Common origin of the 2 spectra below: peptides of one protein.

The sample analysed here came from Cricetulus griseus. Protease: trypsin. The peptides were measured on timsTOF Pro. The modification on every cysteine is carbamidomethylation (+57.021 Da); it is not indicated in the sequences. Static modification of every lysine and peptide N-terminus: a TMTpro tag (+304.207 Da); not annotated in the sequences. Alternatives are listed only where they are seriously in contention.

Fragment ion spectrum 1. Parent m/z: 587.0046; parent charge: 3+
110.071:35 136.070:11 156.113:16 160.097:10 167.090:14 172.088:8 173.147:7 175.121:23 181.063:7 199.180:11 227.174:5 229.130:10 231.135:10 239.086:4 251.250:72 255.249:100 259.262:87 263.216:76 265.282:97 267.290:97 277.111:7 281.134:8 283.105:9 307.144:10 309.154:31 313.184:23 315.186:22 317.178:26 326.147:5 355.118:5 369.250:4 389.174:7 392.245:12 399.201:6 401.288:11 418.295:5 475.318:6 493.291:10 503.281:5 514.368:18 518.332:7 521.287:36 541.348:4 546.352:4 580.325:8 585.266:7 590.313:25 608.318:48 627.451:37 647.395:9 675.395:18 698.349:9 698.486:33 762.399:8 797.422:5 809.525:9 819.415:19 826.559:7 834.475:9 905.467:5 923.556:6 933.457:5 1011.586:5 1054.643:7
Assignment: SESPGGNQALLLLR 99%
Marked peaks:
608.318	b3+
627.451	y5+
521.287	b2+
698.486	y6+
590.313	b3-H2O+
313.184	QAL internal
175.121	y1+
819.415	b6+
514.368	y4+
392.245	b1+
401.288	y3+
493.291	a2+
809.525	y7-NH3+
762.399	b5+
580.325	a3+
826.559	y7+
1054.643	y10+
923.556	y8-NH3+
326.147	PGGN internal
503.281	b2-H2O+
905.467	a7+
933.457	b7+

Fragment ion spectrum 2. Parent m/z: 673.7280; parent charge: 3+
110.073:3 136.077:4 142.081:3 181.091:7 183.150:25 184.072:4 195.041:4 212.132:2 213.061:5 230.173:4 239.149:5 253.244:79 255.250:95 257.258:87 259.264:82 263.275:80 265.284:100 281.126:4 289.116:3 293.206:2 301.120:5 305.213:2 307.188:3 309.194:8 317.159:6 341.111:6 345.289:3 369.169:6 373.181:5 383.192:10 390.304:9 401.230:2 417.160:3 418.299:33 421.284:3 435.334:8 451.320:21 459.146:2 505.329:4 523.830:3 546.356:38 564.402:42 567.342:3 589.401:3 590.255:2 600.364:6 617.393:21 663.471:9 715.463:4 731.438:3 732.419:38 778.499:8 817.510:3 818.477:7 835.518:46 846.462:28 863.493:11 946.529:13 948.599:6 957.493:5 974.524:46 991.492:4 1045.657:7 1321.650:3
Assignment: LQADNQPIGDVLK 99%
Marked peaks:
835.518	y5+
974.524	b6+
564.402	y2+
732.419	b4+
546.356	b2+
418.299	b1+
846.462	b5+
451.320	y1+
617.393	b3+
946.529	a6+
383.192	PIGD internal
390.304	a1+
663.471	y3+
778.499	y4+
1045.657	y7+
600.364	b3-NH3+
948.599	y6+
957.493	b6-NH3+
589.401	a3+
817.510	y5-H2O+
305.213	tag ion

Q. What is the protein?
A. Leucine-rich PPR motif-containing protein, mitochondrial (Lrpprc, G3GV47).

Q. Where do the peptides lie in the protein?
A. SESPGGNQALLLLR (114-127), LQADNQPIGDVLK (670-682).

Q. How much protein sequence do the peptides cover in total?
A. Coverage by residue: 27 of 1392 (2%).